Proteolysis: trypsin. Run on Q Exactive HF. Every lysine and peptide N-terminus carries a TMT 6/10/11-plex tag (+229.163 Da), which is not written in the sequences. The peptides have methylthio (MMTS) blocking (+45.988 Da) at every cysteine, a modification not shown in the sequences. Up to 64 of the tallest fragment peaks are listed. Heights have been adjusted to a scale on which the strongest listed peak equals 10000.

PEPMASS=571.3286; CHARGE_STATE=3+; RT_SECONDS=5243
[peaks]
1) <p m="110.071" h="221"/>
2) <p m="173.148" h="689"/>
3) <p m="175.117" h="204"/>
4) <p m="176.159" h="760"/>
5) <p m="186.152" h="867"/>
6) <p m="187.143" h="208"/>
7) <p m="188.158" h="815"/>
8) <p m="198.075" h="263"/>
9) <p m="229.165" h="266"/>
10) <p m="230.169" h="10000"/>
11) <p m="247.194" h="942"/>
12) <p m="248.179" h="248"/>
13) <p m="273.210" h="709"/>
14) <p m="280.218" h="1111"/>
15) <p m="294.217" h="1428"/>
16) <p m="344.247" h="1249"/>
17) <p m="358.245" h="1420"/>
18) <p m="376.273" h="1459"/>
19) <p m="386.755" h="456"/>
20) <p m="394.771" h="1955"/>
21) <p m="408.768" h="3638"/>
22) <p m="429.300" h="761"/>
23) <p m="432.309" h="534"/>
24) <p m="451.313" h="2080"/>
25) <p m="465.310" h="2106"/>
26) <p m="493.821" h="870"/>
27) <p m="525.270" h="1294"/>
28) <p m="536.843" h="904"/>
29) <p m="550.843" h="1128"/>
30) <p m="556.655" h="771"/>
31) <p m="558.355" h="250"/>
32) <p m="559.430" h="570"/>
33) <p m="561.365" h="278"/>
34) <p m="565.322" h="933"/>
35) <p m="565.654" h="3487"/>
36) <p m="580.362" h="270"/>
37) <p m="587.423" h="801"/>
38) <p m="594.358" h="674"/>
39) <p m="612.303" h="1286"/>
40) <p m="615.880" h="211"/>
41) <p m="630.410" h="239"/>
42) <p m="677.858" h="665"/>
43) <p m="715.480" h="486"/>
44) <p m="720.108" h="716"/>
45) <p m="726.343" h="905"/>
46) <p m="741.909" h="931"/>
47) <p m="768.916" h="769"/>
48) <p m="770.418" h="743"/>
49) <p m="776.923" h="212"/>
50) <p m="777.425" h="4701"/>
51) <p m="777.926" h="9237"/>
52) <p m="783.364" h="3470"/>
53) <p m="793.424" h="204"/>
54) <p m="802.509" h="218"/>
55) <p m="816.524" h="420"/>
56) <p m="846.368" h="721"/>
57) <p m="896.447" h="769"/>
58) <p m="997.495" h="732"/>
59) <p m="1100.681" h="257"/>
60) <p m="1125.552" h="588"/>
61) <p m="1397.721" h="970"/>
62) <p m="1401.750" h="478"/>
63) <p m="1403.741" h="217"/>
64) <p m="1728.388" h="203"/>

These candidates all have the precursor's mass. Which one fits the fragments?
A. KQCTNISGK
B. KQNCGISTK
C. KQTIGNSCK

The peptide is KQTIGNSCK (C).

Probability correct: 99%
Peak labels: 376.273: y1, 525.270: y2, 612.303: y3, 726.343: y4, 783.364: y5, 896.447: y6, 997.495: y7, 1125.552: y8, 587.423: b1, 294.217: b1++, 715.480: b2, 358.245: b2++, 816.524: b3, 408.768: b3++, 465.310: b4++, 493.821: b5++, 1100.681: b6, 550.843: b6++, 594.358: b7++, 559.430: a1, 565.322: parent-H2O+++, 565.654: parent-NH3+++, 230.169: whole tag